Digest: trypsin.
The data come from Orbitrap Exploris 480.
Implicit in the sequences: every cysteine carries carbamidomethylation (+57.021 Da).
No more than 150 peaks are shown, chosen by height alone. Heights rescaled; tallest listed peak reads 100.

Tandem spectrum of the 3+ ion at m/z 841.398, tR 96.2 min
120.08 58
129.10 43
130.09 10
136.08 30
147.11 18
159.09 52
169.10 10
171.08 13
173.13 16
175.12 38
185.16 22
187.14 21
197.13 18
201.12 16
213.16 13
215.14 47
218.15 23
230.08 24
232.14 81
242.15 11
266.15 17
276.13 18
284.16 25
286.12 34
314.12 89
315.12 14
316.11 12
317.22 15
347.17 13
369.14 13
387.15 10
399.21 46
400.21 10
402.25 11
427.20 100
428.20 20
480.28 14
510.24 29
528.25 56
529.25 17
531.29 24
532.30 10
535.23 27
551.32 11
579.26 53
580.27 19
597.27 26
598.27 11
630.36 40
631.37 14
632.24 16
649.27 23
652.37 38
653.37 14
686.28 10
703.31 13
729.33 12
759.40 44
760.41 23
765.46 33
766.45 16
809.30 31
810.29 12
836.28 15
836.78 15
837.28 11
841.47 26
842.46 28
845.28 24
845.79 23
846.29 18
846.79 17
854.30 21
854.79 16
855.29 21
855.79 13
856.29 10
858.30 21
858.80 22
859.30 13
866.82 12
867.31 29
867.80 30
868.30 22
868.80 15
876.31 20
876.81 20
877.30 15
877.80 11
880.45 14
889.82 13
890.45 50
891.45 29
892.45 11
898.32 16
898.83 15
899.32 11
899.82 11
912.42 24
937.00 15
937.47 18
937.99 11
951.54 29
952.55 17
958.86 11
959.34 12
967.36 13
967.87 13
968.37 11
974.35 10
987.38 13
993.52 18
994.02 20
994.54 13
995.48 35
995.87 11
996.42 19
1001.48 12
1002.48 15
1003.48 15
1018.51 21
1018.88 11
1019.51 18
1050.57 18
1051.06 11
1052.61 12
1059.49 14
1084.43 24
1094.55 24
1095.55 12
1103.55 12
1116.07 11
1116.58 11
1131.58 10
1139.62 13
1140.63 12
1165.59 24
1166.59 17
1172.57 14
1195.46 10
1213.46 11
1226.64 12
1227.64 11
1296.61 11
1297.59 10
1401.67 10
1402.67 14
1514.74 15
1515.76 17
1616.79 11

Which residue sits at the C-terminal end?
Lysine, symbol K.

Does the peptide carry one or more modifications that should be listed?
No modifications to list.

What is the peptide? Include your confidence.
NDGSFTVFQGDQSSTWLTAYVAK [99%]

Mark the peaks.
120.08 Imm-F, 129.10 y1-H2O, 130.09 y1-NH3, 136.08 Imm-Y, 147.11 y1, 159.09 Imm-W, 201.12 y2-NH3, 218.15 y2, 230.08 b2, 317.22 y3, 480.28 y4, 551.32 y5, 652.37 y6, 653.37 y6 isotope, 703.31 b7-H2O, 765.46 y7, 766.45 y7 isotope, 951.54 y8, 1139.62 y10, 1140.63 y10 isotope, 1226.64 y11, 1227.64 y11 isotope
Apparently also in the isolation window: EADAMAVDGGQVYTAGK/2 at m/z 841.89, with 316.11 b3, 387.15 b4, 995.48 y10, 1094.55 y11, 1165.59 y12